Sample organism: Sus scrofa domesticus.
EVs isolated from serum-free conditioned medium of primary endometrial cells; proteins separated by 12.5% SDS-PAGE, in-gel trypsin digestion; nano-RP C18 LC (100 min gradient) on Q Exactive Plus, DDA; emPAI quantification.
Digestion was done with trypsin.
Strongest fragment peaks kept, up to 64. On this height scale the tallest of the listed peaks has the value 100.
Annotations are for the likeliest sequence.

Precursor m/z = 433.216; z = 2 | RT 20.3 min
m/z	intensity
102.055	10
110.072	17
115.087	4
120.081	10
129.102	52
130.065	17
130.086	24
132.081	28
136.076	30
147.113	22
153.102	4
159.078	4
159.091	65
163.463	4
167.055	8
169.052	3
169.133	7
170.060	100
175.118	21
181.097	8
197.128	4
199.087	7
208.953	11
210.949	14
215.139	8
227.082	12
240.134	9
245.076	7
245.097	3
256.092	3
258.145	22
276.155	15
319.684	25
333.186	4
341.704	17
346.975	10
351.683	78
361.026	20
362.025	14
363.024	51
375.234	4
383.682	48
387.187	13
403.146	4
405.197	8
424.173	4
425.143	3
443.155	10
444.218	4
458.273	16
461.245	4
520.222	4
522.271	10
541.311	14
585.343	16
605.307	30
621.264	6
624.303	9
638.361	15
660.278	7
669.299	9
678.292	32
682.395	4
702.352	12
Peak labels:
a2	169.133
y1	175.118
b2	197.128
y6-CH4SO 2+	351.683
y3	375.234
y6 2+	383.682
y4-CH4SO	458.273
y4	522.271
y5-CH4SO	605.307
y5	669.299
Peptide call: VPM[Oxidation]M[Oxidation]SLR
Chance of being right: 90%
Mods: oxidation on M3 and oxidation on M4 | Elemental formula: C35H64N10O11S2 | Calculated monoisotopic mass: 864.4197 Da | Share of listed intensity explained: 22% | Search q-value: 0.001 | Precursor neutral mass: 864.417 Da | Residues the ladder does not order: S5-L6